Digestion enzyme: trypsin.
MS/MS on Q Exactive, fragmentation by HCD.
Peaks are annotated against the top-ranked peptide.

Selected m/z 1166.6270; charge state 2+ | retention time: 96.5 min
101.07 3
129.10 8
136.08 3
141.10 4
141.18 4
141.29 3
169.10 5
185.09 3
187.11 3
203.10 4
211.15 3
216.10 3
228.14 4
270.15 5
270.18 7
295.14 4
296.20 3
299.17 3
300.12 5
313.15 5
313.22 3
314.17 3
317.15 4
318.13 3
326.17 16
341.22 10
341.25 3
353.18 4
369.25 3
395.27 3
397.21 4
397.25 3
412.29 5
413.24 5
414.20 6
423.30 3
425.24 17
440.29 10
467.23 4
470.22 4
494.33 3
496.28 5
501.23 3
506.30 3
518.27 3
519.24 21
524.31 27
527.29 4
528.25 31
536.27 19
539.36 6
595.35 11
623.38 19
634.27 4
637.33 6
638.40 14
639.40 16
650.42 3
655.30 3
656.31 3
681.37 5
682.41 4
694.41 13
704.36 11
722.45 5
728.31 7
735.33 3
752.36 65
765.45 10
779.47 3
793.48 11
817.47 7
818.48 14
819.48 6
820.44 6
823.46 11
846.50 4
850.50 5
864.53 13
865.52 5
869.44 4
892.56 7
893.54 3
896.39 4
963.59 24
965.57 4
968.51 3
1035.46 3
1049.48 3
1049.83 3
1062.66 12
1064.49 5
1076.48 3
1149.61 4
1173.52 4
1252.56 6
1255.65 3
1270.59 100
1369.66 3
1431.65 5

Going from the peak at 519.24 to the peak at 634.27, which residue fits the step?
The observed gap, 115.03, agrees with the residue mass of aspartate (D), 115.03.

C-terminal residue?
Serine, written S.

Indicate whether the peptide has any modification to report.
No, none.

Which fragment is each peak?
519.24 -> y5+, 634.27 -> y6+, 1076.48 -> y11+, 1270.59 -> y13+, 1369.66 -> y14+, 270.18 -> b3+, 369.25 -> b4+, 440.29 -> b5+, 650.42 -> b7+, 765.45 -> b8+, 864.53 -> b9+, 963.59 -> b10+, 1062.66 -> b11+, 317.15 -> y3-H2O+, 318.13 -> y3-NH3+, 501.23 -> y5-H2O+, 846.50 -> b9-H2O+, 129.10 -> a2+, 341.25 -> a4+, 412.29 -> a5+, 295.14 -> int(PSQ-H2O), 296.20 -> int(VVP), 300.12 -> int(DPS), 313.15 -> int(PSQ), 314.17 -> int(DVV), 326.17 -> int(PID), 341.22 -> int(GLVA), 395.27 -> int(VVVP), 397.21 -> int(APID), 413.24 -> int(DVVV), 414.20 -> int(PSQT), 425.24 -> int(PIDV), 467.23 -> int(PPGNT), 524.31 -> int(PIDVV), 623.38 -> int(PIDVVV), 101.07 -> imm. Q

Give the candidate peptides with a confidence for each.
VGLVAPIDVVVPPGNTGLDPSQTS (confident, 99%)

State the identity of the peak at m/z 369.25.
The annotation at m/z 369.25 is b4+, which stands for the first 4 residues (VGLV), charge 1+.

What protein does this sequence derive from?
60S acidic ribosomal protein P0 (AXG93_1130s1090, A0A176VJ96), residues 116 to 139; the same sequence is also encoded elsewhere (other genes: 2).